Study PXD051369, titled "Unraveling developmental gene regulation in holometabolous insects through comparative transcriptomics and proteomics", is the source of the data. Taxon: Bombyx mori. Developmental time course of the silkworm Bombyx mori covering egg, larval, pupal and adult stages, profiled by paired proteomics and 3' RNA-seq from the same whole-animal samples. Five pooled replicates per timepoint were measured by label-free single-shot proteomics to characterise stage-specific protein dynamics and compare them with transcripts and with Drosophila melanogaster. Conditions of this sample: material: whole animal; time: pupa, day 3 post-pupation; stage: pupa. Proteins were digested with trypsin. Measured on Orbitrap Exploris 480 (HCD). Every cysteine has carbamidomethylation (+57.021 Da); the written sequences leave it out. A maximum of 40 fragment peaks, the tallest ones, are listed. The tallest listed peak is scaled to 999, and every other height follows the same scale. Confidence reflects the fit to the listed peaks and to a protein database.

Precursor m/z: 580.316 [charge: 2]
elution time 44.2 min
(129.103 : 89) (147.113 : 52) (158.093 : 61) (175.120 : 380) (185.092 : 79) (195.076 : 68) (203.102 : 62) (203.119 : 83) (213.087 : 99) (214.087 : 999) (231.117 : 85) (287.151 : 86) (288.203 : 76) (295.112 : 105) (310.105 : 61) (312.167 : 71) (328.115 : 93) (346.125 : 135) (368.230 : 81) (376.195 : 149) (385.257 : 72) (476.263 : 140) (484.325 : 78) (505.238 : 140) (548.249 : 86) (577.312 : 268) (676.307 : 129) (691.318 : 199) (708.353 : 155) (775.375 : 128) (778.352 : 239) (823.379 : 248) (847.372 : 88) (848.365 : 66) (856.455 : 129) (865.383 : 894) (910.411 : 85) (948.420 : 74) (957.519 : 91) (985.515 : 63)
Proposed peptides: {"FRNEEVPLR": 0.99}
Formula: C51H82N16O15
Share of listed intensity explained: 22%
Bond coverage: 5 of 8
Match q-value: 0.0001
Observed mass: 1158.617 Da
Residues whose order the peaks leave open: F1-R2, N3-E5
Ions assigned:
| m/z | ion |
|---|---|
| 158.093 | y1-NH3 |
| 175.120 | y1 |
| 287.151 | b2-NH3 |
| 288.203 | y2 |
| 368.230 | y3-NH3 |
| 385.257 | y3 |
| 484.325 | y4 |
| 676.307 | b5 |
| 775.375 | b6 |
| 856.455 | y7 |
| 957.519 | a8 |
| 985.515 | b8 |